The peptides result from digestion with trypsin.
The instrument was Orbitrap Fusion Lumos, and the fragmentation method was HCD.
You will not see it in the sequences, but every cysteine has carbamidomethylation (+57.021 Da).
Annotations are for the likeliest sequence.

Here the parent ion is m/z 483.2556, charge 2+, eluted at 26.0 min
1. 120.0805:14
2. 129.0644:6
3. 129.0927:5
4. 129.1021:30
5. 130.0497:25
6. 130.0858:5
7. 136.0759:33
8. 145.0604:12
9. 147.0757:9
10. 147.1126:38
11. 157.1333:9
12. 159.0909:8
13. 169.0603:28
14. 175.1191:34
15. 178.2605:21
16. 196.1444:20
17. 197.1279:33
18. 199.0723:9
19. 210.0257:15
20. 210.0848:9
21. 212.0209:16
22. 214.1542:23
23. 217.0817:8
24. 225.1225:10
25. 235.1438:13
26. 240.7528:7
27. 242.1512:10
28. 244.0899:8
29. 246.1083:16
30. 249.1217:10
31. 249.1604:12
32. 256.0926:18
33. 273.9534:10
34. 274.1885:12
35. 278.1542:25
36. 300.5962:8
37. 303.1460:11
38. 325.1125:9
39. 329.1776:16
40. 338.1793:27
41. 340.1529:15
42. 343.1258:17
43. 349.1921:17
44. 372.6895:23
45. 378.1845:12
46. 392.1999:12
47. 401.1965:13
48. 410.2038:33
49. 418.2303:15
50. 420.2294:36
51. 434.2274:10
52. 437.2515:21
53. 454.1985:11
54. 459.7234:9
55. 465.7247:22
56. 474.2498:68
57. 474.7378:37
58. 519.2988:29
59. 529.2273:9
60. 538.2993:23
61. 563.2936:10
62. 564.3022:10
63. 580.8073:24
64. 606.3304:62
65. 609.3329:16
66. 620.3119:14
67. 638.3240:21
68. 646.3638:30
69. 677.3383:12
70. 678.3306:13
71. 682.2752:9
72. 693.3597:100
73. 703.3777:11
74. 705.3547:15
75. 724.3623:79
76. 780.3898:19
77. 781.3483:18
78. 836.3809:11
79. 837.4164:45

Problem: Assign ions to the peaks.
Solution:
- y1+ +R, 175.1191
- y2+ +V, 274.1885
- y3+ +Y, 437.2515
- y4+ +T, 538.2993
- y5+ +A, 609.3329
- y6+ +D, 724.3623
- b2+ +QI, 242.1512
- y3-NH3+, 420.2294
- b2-NH3+, 225.1225
- b3-NH3+, 340.1529
- b4-H2O+, 410.2038
- a2+, 214.1542
- a3+, 329.1776
- precursor-H2O++, 474.2498
- precursor-NH3++, 474.7378
- imm Y, 136.0759

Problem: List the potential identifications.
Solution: QIDATYVR
Confidence: 99%

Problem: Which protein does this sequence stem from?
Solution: Protein phosphatase 1 regulatory subunit 7 (Ppp1r7, Q3UM45), residues 353 to 360.

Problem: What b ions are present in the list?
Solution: b2.